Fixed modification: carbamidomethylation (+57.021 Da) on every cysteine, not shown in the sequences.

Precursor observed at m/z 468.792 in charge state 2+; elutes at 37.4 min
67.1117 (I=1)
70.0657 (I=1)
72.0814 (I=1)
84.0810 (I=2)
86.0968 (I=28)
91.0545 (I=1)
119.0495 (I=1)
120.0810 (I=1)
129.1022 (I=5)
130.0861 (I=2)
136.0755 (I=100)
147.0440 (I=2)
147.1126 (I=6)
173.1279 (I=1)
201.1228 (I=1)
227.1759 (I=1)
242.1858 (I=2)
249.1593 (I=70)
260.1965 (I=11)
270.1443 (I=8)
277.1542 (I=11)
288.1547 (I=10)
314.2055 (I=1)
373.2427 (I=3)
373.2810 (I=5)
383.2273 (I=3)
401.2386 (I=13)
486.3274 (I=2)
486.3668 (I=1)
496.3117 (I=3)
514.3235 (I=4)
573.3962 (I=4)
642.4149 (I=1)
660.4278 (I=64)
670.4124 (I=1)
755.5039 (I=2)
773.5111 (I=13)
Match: YLSSLLLK
Estimated confidence: 0.99
Not ruled out: none
Monoisotopic mass: 935.5692 Da
Explained intensity: 93%
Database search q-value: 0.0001
From protein: Dolichyl-diphosphooligosaccharide--protein glycosyltransferase subunit 2 (NEZAVI_LOCUS12781, A0A9P0HLS2)
Protein positions: 115-122
Species: Nezara viridula
Precursor neutral mass: 935.569 Da
Peak labels: imm(Y) = 136.08 | a2 = 249.16 | y6 = 660.43 | imm(L/I) = 86.10 | int. LSSL = 401.24 | y7 = 773.51 | b2 = 277.15 | y2 = 260.20 | int. LSS = 288.15 | int. LSS-H2O = 270.14 | y1 = 147.11 | y1-H2O = 129.10 | y3 = 373.28 | y5 = 573.40 | imm(K-NH3) = 84.08 | y1-NH3 = 130.09 | y7-H2O = 755.50 | y2-H2O = 242.19 | int. LS = 201.12 | y6-H2O = 642.41 | int. SLL = 314.21 | int. LL = 227.18 | int. LS-CO = 173.13 | y4 = 486.37

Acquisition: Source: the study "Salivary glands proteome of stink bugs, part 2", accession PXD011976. Derived from Nezara viridula. Experimental condition: material: salivary glands; sex and stage: mature female; extract: soluble protein extract, trypsin digest. Digested with trypsin. The instrument used was Q Exactive Plus.